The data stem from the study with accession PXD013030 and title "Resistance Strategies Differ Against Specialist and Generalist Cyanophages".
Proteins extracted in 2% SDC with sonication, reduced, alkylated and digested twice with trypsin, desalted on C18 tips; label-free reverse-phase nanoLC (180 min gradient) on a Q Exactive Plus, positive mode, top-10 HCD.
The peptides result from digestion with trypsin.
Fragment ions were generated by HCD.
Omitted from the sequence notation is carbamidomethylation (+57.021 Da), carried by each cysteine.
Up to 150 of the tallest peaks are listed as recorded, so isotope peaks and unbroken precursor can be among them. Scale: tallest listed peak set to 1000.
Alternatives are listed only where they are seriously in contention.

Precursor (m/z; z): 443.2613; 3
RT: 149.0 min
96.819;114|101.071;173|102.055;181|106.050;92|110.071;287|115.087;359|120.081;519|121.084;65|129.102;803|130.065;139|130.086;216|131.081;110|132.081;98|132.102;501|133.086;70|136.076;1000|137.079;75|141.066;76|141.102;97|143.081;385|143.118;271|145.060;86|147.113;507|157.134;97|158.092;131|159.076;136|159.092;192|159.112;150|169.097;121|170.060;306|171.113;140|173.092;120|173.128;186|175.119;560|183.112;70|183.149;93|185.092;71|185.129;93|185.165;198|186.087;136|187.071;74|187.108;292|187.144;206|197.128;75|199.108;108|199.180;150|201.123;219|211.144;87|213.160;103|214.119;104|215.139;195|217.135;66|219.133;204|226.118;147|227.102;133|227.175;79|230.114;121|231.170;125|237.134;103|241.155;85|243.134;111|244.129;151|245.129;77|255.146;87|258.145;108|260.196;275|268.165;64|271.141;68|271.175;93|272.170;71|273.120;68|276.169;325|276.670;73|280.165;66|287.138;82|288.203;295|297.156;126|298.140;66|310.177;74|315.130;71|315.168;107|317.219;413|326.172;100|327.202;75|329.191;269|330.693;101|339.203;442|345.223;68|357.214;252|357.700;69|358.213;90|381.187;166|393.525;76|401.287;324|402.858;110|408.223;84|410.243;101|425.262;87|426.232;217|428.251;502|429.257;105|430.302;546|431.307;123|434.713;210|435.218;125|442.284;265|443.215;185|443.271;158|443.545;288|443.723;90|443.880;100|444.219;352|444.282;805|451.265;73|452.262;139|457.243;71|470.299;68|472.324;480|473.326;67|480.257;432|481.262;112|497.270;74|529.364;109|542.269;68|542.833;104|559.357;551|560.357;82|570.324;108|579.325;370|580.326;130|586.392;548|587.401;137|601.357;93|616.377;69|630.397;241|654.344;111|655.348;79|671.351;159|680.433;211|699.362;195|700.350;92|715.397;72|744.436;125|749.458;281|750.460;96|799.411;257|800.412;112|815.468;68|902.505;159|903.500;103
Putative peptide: SGVHVVYGVLGLK
P(correct): 0.99
Formula: C62H102N16O16; Mass error: -2.9 ppm; Share of listed intensity explained: 28%; Bonds covered: 11 of 12; Stretches of unproven order: S1-G2
Ion assignments: immonium Y = 136.08, y1-H2O = 129.10, y6 = 586.39, y4 = 430.30, y1 = 147.11, b5 = 480.26, y3 = 317.22, b6 = 579.33, immonium H = 110.07, y7 = 749.46, y2 = 260.20, b8 = 799.41, y1-NH3 = 130.09, b4 = 381.19, b3 = 244.13, y3(2+) = 159.11, b3-H2O = 226.12, a5 = 452.26, b6 iso1 = 580.33, y4 iso1 = 431.31, b5 iso1 = 481.26, b8 iso1 = 800.41, y10(2+) = 542.83, y7 iso1 = 750.46, b2 = 145.06, immonium Y iso1 = 137.08, internal-GVLG = 327.20
Further peaks fit a co-eluting peptide: AAATISANASAIIR, 3+, precursor 443.92. Ions: b2 = 143.08, y1 = 175.12, b3 = 214.12, y2 = 288.20, b4 = 315.17, y3 = 401.29, b5 = 428.25, y4 = 472.32, y5 = 559.36, y6 = 630.40, y7 = 744.44, y8 = 815.47, y9 = 902.51